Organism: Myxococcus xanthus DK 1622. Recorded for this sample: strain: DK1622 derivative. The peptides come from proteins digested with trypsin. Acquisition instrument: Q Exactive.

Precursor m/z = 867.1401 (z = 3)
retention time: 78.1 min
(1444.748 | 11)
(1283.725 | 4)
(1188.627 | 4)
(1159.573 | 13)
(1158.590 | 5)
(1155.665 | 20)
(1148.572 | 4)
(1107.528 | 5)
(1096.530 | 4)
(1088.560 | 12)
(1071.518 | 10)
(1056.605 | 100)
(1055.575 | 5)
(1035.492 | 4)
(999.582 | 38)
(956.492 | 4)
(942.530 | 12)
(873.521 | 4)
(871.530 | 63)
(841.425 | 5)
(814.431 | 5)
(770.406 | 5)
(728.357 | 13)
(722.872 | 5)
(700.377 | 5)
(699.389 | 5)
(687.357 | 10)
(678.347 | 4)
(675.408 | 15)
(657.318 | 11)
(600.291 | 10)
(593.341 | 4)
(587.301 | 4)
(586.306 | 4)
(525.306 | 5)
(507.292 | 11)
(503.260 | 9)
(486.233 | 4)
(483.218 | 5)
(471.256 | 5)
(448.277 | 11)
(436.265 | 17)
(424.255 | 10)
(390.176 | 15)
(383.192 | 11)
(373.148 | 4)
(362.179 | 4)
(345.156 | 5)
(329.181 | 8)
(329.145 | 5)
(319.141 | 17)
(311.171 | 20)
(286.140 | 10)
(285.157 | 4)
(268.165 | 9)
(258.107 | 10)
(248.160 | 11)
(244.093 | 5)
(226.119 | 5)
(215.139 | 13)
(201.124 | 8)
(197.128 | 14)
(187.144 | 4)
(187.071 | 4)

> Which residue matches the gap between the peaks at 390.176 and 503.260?
Between the peaks lies a gap of 113.084, matching leucine or isoleucine (L/I), for which the residue mass is 113.084.

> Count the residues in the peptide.
Residues: 27.

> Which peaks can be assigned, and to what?
187.071 (int EG), 187.144 (int LT-CO), 197.128 (int PV), 201.124 (int TV), 215.139 (int LT), 226.119 (int GAP), 244.093 (int DGA), 248.160 (y2), 258.107 (int EGA), 268.165 (int APV), 285.157 (int GAVG), 286.140 (int VEG), 311.171 (int PVN), 319.141 (b3), 329.181 (int NLT), 362.179 (a4), 373.148 (b4-NH3), 390.176 (b4), 424.255 (int PVNL), 436.265 (y8++), 448.277 (y4), 486.233 (b5-NH3), 503.260 (b5), 525.306 (int PVNLT), 586.306 (b6-H2O), 675.408 (y6), 678.347 (b14-H2O++), 687.357 (b14++), 699.389 (b7-H2O), 700.377 (b7-NH3), 722.872 (b15++), 871.530 (y8), 999.582 (y10), 1056.605 (y11), 1088.560 (b11), 1155.665 (y12), 1283.725 (y14), 1444.748 (b15)

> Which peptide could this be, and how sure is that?
GNFALTLKDGAVEGAVGGAPVNLTVTK, almost certain, 99%

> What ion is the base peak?
It is y11 at m/z 1056.605: the last 11 residues (GGAPVNLTVTK), charge 1+.